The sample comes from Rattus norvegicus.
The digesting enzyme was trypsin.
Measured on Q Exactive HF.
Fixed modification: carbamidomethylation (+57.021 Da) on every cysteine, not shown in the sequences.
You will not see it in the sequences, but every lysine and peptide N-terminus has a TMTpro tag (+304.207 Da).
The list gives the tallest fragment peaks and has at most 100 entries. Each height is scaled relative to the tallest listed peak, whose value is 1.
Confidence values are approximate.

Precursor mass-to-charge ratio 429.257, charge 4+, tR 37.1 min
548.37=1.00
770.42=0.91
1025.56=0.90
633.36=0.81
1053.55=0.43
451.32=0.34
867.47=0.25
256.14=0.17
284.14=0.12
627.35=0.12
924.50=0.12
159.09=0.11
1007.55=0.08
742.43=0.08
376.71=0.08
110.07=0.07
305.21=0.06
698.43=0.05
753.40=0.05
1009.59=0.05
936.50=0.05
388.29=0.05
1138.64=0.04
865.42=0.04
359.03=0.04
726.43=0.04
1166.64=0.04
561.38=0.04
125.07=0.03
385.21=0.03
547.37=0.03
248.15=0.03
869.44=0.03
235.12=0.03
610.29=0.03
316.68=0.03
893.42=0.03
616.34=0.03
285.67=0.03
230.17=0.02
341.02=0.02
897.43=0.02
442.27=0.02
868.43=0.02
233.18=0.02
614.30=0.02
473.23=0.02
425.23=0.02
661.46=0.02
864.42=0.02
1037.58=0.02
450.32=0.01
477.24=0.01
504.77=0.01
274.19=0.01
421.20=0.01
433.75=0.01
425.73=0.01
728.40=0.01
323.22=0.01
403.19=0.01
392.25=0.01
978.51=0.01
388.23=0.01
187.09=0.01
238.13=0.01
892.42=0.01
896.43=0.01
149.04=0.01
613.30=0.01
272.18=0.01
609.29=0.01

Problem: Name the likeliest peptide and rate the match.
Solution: RGDHPWIPK, very strong

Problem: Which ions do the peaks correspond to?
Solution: 110.07 Imm-H; 159.09 Imm-W; 235.12 int. HP; 256.14 int. PW-CO; 284.14 int. PW; 305.21 whole tag; 376.71 b4-H2O^2; 421.20 int. HPW; 425.23 b5-H2O^2; 425.73 b5-NH3^2; 451.32 y1; 548.37 y2; 616.34 b3-NH3; 627.35 y8^2; 633.36 b3; 661.46 y3; 742.43 a4; 753.40 b4-NH3; 770.42 b4; 867.47 b5; 1025.56 a6; 1053.55 b6; 1138.64 a7; 1166.64 b7